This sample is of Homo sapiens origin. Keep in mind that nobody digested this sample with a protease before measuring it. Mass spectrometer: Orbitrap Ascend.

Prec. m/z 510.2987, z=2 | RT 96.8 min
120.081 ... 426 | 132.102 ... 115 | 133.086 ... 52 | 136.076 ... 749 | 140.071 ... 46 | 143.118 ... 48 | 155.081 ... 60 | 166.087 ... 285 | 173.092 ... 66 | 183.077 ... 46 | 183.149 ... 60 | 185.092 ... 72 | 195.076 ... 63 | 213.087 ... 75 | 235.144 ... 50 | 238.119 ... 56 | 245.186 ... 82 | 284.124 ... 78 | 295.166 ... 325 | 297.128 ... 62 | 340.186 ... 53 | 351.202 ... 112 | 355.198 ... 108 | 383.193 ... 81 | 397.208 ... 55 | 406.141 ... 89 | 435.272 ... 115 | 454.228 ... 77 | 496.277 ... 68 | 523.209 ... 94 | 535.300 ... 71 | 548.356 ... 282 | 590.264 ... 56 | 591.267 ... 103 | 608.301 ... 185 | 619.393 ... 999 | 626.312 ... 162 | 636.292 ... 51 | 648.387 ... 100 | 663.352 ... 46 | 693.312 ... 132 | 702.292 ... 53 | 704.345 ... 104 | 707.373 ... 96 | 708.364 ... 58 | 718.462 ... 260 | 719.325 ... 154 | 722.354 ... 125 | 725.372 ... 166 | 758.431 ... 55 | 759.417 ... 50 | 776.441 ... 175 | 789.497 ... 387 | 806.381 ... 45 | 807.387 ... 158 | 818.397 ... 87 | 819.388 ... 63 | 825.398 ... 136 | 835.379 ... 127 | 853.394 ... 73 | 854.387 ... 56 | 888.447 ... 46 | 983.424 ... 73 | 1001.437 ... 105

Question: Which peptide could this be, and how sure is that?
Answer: ETAVAILRF
Probability: 99%

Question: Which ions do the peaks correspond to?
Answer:
619.393 y5
120.081 imm(F)
789.497 y7
166.087 y1
548.356 y4
718.462 y6
435.272 y3
383.193 b4-H2O
284.124 b3-H2O
454.228 b5-H2O
213.087 b2-H2O

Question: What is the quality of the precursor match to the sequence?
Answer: The calculated value is m/z 510.2978, and the resulting error is +1.7 ppm.

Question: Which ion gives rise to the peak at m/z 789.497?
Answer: That peak, m/z 789.497, is y7: the last 7 residues (AVAILRF), charge 1+.